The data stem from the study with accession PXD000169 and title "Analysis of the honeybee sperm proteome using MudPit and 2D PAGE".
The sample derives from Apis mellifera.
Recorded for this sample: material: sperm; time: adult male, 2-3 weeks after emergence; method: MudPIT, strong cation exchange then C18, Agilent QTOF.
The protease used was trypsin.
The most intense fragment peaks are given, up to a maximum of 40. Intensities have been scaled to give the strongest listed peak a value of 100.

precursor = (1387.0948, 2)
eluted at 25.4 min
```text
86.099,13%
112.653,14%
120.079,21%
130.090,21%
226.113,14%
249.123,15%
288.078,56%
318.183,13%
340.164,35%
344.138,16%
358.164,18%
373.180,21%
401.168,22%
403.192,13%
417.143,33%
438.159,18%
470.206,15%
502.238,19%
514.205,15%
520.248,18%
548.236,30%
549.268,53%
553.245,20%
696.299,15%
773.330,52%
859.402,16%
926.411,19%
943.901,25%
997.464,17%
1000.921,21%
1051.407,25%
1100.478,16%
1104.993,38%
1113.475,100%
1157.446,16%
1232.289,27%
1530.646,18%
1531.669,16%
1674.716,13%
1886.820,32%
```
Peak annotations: 549.27 = y4; 926.41 = y7; 997.46 = y8; 1530.65 = y13; 1674.72 = y15; 1886.82 = y17; 943.90 = y17++; 1000.92 = y18++; 1113.48 = y20++; 288.08 = b3; 401.17 = b4; 548.24 = b5; 773.33 = b7; 130.09 = y1-NH3; 1104.99 = y20-NH3++; 226.11 = internal PQ; 340.16 = internal PQN; 344.14 = internal DDL; 373.18 = internal FPQ; 86.10 = immonium L/I; 120.08 = immonium F; 1531.67 = y13 isotope
Potential peptides:
* GDDLFPQNPDGSPSFSDADYVDTWK, probability 90%
Modified residues: none; Chemical formula: C123H169N29O45; Calculated monoisotopic mass: 2772.1827 Da; Error: -2.8 ppm; Share of listed intensity explained: 67%; Protein's organism: Apis mellifera; Order taken from the database: G1-D3, P6-Q7, P9-D10, G11-S12, P13-D17, D19-V21, D22-K25